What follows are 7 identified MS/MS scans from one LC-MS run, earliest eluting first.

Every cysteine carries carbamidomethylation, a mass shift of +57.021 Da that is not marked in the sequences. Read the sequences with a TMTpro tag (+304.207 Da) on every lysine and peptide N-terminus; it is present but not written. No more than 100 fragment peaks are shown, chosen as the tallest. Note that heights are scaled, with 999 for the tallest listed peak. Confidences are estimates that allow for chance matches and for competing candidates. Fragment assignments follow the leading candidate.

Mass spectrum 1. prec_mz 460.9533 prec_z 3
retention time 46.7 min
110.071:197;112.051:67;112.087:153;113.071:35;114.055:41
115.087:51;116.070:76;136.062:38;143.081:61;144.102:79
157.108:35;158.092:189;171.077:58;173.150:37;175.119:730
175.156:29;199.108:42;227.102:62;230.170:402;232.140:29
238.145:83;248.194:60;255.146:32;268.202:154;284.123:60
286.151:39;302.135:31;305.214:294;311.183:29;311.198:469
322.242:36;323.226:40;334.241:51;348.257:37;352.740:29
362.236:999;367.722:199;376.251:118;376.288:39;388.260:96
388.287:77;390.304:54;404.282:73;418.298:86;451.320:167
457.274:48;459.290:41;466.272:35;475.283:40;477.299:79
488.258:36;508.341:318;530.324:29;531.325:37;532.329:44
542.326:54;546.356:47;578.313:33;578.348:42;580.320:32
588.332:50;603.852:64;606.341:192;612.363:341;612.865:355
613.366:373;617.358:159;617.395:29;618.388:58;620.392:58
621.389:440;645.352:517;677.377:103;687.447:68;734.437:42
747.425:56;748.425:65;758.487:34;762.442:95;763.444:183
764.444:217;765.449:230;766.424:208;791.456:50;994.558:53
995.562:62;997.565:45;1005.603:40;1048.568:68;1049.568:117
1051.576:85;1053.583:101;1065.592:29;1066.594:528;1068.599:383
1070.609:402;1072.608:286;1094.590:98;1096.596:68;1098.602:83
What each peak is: 175.119 -> y1+, 352.740 -> y3++, 388.260 -> y4++, 1005.603 -> y6+, 376.251 -> b1+, 477.299 -> b2+, 606.341 -> b3+, 677.377 -> b4+, 157.108 -> y1-H2O+, 158.092 -> y1-NH3+, 687.447 -> y3-NH3+, 758.487 -> y4-NH3+, 459.290 -> b2-H2O+, 588.332 -> b3-H2O+, 348.257 -> a1+, 578.348 -> a3+, 112.087 -> Imm-R-NH3, 305.214 -> tag ion
Peptide matches:
  ATEAPKR	very likely
PTMs: only the fixed ones
Precursor neutral mass: 1379.838 Da
Order not shown by the fragments: P5-K6

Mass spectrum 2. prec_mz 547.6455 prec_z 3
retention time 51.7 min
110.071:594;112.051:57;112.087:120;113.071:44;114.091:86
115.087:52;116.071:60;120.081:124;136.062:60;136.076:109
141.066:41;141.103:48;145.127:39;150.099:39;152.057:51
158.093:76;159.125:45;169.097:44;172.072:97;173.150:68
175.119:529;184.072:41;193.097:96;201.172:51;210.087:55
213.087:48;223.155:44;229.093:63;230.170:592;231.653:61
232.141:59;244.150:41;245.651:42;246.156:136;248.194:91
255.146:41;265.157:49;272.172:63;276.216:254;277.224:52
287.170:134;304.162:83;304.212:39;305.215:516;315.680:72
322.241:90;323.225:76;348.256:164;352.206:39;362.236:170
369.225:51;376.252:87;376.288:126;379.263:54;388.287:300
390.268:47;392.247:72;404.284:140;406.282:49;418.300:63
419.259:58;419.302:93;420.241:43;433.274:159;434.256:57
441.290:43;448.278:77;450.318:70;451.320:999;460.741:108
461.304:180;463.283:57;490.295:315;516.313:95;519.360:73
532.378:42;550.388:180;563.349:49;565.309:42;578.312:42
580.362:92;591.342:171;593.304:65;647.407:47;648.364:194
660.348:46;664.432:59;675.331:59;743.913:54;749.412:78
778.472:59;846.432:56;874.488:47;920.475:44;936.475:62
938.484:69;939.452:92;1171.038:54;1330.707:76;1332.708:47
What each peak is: 451.320 -> y1+, 550.388 -> y2+, 664.432 -> y3+, 778.472 -> y5+, 362.236 -> b1+, 490.295 -> b2+, 591.342 -> b3+, 648.364 -> b4+, 749.412 -> b5+, 920.475 -> b7+, 532.378 -> y2-H2O+, 647.407 -> y3-NH3+, 846.432 -> b6-NH3+, 563.349 -> a3+, 229.093 -> int. NGG, 305.215 -> tag ion
Peptide matches:
  GQTGTNGGNVK	near certain
PTMs: only the fixed ones
Precursor neutral mass: 1639.915 Da
Order not shown by the fragments: none

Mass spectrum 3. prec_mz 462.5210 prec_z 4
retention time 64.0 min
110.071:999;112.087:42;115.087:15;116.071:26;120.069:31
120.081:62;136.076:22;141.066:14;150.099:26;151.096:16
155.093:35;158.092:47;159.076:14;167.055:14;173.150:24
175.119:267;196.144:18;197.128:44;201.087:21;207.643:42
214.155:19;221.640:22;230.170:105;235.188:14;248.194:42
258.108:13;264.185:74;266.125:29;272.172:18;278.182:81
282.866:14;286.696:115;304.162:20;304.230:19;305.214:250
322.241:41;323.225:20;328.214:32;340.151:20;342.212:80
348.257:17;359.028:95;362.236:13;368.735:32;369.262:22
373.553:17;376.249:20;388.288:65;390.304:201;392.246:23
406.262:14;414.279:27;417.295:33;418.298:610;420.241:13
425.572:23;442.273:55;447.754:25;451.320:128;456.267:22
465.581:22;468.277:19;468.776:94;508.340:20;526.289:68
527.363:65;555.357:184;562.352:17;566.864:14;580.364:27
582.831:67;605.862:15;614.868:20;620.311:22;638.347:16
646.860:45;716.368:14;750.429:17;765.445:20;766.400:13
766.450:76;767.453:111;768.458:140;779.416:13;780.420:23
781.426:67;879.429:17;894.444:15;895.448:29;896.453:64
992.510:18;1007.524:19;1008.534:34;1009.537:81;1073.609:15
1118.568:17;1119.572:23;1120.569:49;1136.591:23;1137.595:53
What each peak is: 175.119 -> y1+, 304.162 -> y2+, 368.735 -> y3++, 468.776 -> y5++, 526.289 -> y6++, 582.831 -> y7++, 646.860 -> y8++, 418.298 -> b1+, 555.357 -> b2+, 278.182 -> b2++, 342.212 -> b3++, 456.267 -> b5++, 158.092 -> y1-NH3+, 638.347 -> y8-NH3++, 447.754 -> b5-NH3++, 390.304 -> a1+, 527.363 -> a2+, 201.087 -> int. AE, 266.125 -> int. HQ, 562.352 -> int. EK, 110.071 -> Imm-H, 112.087 -> Imm-R-NH3, 305.214 -> tag ion
Peptide matches:
  LHQLDAEKER	near certain
PTMs: only the fixed ones
Precursor neutral mass: 1846.055 Da
Order not shown by the fragments: A6-E7

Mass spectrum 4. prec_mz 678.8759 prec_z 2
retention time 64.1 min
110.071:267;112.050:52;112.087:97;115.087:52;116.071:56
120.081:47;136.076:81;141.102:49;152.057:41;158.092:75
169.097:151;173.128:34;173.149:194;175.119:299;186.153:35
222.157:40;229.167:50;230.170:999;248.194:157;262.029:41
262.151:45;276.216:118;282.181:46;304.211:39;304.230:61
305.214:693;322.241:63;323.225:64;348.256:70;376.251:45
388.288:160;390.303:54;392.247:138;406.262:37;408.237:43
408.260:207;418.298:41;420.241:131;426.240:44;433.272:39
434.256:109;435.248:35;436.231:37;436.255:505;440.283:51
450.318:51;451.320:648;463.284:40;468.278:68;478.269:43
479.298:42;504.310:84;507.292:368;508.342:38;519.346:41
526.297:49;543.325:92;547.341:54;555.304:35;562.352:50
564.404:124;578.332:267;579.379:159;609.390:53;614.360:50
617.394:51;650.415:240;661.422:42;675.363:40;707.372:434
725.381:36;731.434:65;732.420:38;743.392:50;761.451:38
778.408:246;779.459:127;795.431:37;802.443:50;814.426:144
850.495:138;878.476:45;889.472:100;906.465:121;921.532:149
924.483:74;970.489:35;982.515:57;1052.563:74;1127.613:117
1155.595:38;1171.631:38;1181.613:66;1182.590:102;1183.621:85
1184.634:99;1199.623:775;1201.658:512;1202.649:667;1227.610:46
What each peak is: 175.119 -> y1+, 262.151 -> y2+, 543.325 -> y5+, 614.360 -> y6+, 802.443 -> y8+, 889.472 -> y9+, 468.278 -> b1+, 555.304 -> b2+, 743.392 -> b4+, 814.426 -> b5+, 982.515 -> b7+, 158.092 -> y1-NH3+, 526.297 -> y5-NH3+, 436.231 -> y9-H2O++, 725.381 -> b4-H2O+, 440.283 -> a1+, 112.087 -> Imm-R-NH3, 136.076 -> Imm-Y, 305.214 -> tag ion
Peptide matches:
  YSTSAPAISR	very likely
PTMs: only the fixed ones
Precursor neutral mass: 1355.737 Da
Order not shown by the fragments: T3-S4, P6-A7
Looks chimeric with: MAAEAQK, 2+, precursor 678.89. Ions: 451.320 -> y1+, 507.292 -> b2+, 578.332 -> b3+, 579.379 -> y2+, 650.415 -> y3+, 707.372 -> b4+, 778.408 -> b5+, 779.459 -> y4+, 850.495 -> y5+, 906.465 -> b6+, 921.532 -> y6+

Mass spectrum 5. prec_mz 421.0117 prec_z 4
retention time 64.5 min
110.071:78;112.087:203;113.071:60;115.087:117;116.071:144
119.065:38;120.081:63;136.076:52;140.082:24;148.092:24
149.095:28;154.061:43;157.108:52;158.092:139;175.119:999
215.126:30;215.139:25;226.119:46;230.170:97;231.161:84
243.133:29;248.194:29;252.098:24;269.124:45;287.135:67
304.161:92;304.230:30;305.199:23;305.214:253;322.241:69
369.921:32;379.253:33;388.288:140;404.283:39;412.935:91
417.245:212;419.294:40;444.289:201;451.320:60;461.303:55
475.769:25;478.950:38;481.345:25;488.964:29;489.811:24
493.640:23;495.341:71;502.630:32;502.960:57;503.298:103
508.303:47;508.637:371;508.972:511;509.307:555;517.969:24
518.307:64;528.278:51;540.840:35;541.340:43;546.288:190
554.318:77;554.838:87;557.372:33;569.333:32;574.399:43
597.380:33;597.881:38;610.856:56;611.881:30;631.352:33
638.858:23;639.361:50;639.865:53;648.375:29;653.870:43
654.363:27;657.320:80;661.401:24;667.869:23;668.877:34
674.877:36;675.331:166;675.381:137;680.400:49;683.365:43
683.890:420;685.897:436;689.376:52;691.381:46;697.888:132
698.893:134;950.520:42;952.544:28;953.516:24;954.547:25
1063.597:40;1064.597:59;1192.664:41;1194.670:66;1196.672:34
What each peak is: 175.119 -> y1+, 304.161 -> y2+, 417.245 -> y3+, 546.288 -> y4+, 675.331 -> y5+, 554.318 -> y6++, 610.856 -> y7++, 231.161 -> b1++, 574.399 -> b2+, 379.253 -> b4+++, 157.108 -> y1-H2O+, 158.092 -> y1-NH3+, 287.135 -> y2-NH3+, 528.278 -> y4-H2O+, 657.320 -> y5-H2O+, 557.372 -> b2-NH3+, 495.341 -> b3-NH3++, 112.087 -> Imm-R-NH3, 305.214 -> tag ion
Peptide matches:
  RLKEEIER	near certain
PTMs: only the fixed ones
Precursor neutral mass: 1680.018 Da
Order not shown by the fragments: none

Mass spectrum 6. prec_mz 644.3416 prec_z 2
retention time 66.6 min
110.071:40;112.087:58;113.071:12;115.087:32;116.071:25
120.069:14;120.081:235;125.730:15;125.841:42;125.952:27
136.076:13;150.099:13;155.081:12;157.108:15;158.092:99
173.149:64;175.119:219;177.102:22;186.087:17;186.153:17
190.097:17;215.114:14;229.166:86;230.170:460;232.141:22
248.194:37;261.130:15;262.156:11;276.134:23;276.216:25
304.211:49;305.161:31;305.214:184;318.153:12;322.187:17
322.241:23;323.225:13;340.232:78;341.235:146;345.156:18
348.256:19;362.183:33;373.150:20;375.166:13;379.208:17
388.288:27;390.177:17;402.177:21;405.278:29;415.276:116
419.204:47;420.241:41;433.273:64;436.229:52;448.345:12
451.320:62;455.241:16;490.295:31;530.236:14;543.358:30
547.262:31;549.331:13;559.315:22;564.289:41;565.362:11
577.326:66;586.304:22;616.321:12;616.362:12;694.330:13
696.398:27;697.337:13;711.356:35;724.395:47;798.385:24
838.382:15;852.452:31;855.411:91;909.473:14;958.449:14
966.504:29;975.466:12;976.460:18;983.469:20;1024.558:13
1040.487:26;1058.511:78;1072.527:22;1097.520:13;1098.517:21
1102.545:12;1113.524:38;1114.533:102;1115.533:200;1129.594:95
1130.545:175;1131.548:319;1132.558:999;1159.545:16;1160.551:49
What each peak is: 175.119 -> y1+, 322.187 -> y2+, 379.208 -> y3+, 436.229 -> y4+, 564.289 -> y5+, 711.356 -> y6+, 798.385 -> y7+, 855.411 -> y8+, 433.273 -> b1+, 490.295 -> b2+, 577.326 -> b3+, 724.395 -> b4+, 852.452 -> b5+, 909.473 -> b6+, 966.504 -> b7+, 157.108 -> y1-H2O+, 158.092 -> y1-NH3+, 305.161 -> y2-NH3+, 362.183 -> y3-NH3+, 419.204 -> y4-NH3+, 547.262 -> y5-NH3+, 694.330 -> y6-NH3+, 838.382 -> y8-NH3+, 559.315 -> b3-H2O+, 405.278 -> a1+, 549.331 -> a3+, 696.398 -> a4+, 390.177 -> int. FQGG, 112.087 -> Imm-R-NH3, 120.081 -> Imm-F, 305.214 -> tag ion
Peptide matches:
  QGSFQGGFR	near certain
PTMs: only the fixed ones
Precursor neutral mass: 1286.669 Da
Order not shown by the fragments: none

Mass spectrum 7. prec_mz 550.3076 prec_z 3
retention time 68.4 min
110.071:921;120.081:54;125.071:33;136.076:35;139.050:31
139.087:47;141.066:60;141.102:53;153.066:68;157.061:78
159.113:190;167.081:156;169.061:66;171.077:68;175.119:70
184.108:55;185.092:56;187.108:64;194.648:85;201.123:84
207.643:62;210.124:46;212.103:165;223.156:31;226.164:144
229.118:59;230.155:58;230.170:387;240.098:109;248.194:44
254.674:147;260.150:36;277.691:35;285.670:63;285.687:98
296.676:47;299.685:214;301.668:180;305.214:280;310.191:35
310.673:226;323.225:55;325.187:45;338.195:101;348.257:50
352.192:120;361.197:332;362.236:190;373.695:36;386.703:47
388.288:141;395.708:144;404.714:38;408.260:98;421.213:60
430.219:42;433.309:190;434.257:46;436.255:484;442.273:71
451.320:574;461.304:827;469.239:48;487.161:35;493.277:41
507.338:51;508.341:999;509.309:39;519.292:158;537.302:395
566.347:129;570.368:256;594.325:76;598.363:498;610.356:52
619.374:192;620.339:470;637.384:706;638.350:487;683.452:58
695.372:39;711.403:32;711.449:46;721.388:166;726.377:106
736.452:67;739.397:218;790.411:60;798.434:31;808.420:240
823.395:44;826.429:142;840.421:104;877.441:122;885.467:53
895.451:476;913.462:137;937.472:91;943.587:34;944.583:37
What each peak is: 451.320 -> y1+, 226.164 -> y1++, 508.341 -> y2+, 254.674 -> y2++, 637.384 -> y3+, 736.452 -> y4+, 436.255 -> b1+, 537.302 -> b2+, 638.350 -> b3+, 739.397 -> b4+, 826.429 -> b5+, 913.462 -> b6+, 433.309 -> y1-H2O+, 619.374 -> y3-H2O+, 310.191 -> y3-H2O++, 519.292 -> b2-H2O+, 620.339 -> b3-H2O+, 721.388 -> b4-H2O+, 808.420 -> b5-H2O+, 895.451 -> b6-H2O+, 408.260 -> a1+, 509.309 -> a2+, 610.356 -> a3+, 711.403 -> a4+, 798.434 -> a5+, 885.467 -> a6+, 159.113 -> int. SV-CO, 187.108 -> int. SV, 201.123 -> int. VE-CO, 229.118 -> int. VE, 305.214 -> tag ion
Peptide matches:
  MTTTSSVEGK	near certain
PTMs: only the fixed ones
Precursor neutral mass: 1647.901 Da
Order not shown by the fragments: none
Looks chimeric with: GVHIPNCDK, 3+, precursor 549.98. Ions: 461.304 -> b2+, 566.347 -> y2+, 598.363 -> b3+, 711.449 -> b4+, 726.377 -> y3+, 840.421 -> y4+, 937.472 -> y5+

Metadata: Taxonomy: Homo sapiens. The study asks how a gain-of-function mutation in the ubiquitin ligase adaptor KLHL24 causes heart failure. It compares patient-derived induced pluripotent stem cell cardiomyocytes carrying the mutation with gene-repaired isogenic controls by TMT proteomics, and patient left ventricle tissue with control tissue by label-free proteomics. Proteins were proteolysed with trypsin. MS/MS on Orbitrap Exploris 480, fragmentation by HCD.